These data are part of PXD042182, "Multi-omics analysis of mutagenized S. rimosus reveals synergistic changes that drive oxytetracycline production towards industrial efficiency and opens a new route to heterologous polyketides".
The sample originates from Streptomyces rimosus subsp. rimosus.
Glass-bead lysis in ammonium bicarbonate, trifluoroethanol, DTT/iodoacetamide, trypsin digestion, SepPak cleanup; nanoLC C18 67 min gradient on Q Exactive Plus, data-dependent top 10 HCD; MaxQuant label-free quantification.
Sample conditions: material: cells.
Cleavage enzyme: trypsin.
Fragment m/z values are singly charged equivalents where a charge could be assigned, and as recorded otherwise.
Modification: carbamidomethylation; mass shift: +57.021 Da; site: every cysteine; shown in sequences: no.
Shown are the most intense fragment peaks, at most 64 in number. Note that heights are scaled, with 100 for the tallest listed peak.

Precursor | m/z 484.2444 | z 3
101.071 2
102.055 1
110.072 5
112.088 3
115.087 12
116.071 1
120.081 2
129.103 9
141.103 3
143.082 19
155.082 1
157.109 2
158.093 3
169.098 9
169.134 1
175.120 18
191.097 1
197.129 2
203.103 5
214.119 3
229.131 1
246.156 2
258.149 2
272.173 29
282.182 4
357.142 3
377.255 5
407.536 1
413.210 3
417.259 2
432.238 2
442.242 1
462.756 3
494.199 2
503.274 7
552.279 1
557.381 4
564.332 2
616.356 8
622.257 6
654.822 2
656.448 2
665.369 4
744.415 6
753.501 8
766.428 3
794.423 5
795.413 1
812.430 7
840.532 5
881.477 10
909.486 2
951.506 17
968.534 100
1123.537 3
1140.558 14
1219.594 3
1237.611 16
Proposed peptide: AAAPGSDHQLAWAR, 99%
Molecular formula: C63H95N21O19
Theoretical neutral mass: 1449.7113 Da
Mass error: +0.0 ppm
Matched intensity: 39%
Precursor neutral mass: 1449.711 Da
Order not shown by the fragments: G5-D7
Peak labels: y1 175.120, y2 246.156, y3 432.238, y4 503.274, y5 616.356, y6 744.415, y7 881.477, y10 1140.558, y11 1237.611, y11+++ 413.210, y12++ 654.822, b2 143.082, b3 214.119, y1-H2O 157.109, y1-NH3 158.093, y2-NH3 229.131, y10-NH3 1123.537, y11-H2O 1219.594, a2 115.087, int PGSD 357.142, int PGSDH 494.199, int PGSDHQ 622.257, Q immonium 101.071, H immonium 110.072, R-NH3 immonium 112.088